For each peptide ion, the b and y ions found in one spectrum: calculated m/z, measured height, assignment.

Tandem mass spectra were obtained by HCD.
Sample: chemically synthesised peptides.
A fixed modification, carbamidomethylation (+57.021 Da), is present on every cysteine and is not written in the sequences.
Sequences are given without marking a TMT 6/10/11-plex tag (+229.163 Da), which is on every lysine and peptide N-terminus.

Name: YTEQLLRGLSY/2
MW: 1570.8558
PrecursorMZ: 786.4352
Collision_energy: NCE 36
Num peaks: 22
182.081 17 y1
269.113 39 y2
382.197 1 y3
393.234 59 b1
411.248 2 y7^2
494.281 26 b2
567.329 59 b7^2
595.320 27 y5
595.840 17 b8^2
623.324 53 b3
652.382 24 b9^2
695.898 37 b10^2
708.404 15 y6
751.382 100 b4
821.488 13 y7
864.466 75 b5
949.547 35 y8
977.551 29 b6
1078.589 17 y9
1133.652 2 b7
1179.637 59 y10
1190.673 2 b8

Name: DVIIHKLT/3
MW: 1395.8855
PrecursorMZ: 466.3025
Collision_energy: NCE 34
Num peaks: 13
233.150 5 y2
295.707 8 y3^2
345.197 18 b1
364.237 38 y4^2
404.250 79 b5^2
420.779 5 y5^2
444.266 69 b2
557.350 100 b3
582.879 7 b6^2
590.407 41 y3
670.434 79 b4
727.466 20 y4
840.550 3 y5

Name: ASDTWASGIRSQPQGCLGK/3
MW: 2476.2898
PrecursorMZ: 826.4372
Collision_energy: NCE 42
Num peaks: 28
301.207 42 b1
376.276 29 y1
388.239 20 b2
433.297 53 y2
494.776 4 y7^2
503.266 100 b3
546.381 20 y3
604.314 41 b4
637.838 5 b10^2
680.372 2 y10^2
681.354 2 b11^2
706.412 9 y4
745.383 3 b12^2
763.433 29 y5
765.425 4 y12^2
790.393 23 b5
808.941 3 y13^2
844.459 6 y14^2
861.430 18 b6
891.492 4 y6
937.499 3 y15^2
948.462 10 b7
988.023 8 y16^2
988.545 36 y7
1005.484 15 b8
1045.536 2 y17^2
1118.568 6 b9
1203.635 3 y9

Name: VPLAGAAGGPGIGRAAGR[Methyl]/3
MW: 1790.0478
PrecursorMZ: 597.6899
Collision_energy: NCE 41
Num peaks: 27
189.135 14 y1
246.156 2 y2
317.193 3 y3
329.239 50 b1
388.230 6 y4
434.759 4 y9^2
463.270 2 y10^2
491.781 6 y11^2
527.299 6 y12^2
539.375 8 b3
562.818 4 y13^2
591.329 13 y14^2
601.353 2 y6
610.413 4 b4
626.847 18 y15^2
667.434 13 b5
683.389 12 y16^2
731.916 100 y17^2
738.471 7 b6
809.508 2 b7
866.530 2 b8
868.511 1 y9
923.551 4 b9
925.533 1 y10
982.554 2 y11
1053.591 2 y12
1181.650 2 y14

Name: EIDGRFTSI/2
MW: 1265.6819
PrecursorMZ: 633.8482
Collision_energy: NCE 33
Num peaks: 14
132.102 5 y1
219.134 14 y2
320.182 5 y3
359.213 26 b1
400.727 26 b5^2
472.297 10 b2
474.261 5 b6^2
524.785 10 b7^2
568.301 19 b8^2
587.324 100 b3
644.345 5 b4
680.373 86 y6
795.400 10 y7
908.484 12 y8

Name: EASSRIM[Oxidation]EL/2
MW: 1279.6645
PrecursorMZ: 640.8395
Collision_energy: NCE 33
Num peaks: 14
132.102 8 y1
261.145 8 y2
359.213 76 b1
380.711 80 b5^2
408.180 24 y3
430.250 20 b2
437.253 40 b6^2
510.771 32 b7^2
517.282 20 b3
575.292 100 b8^2
604.314 20 b4
760.415 8 b5
851.429 16 y7
922.466 40 y8

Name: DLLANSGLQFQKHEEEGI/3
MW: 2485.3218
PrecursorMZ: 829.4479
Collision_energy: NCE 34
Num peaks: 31
132.102 5 y1
189.123 7 y2
318.166 4 y3
345.197 44 b1
458.281 47 b2
535.788 7 y7^2
571.365 75 b3
576.251 3 y5
599.817 6 y8^2
642.402 72 b4
673.351 18 y9^2
713.310 42 y6
737.380 6 y10^2
756.445 39 b5
793.922 3 y11^2
822.433 3 y12^2
843.477 22 b6
865.949 4 y13^2
887.517 43 b12^2
900.499 100 b7
956.046 6 b13^2
958.489 3 y15^2
1013.583 39 b8
1070.568 21 y7
1071.573 21 y17^2
1141.641 17 b9
1198.627 14 y8
1288.710 3 b10
1345.695 16 y9
1416.768 3 b11
1473.754 5 y10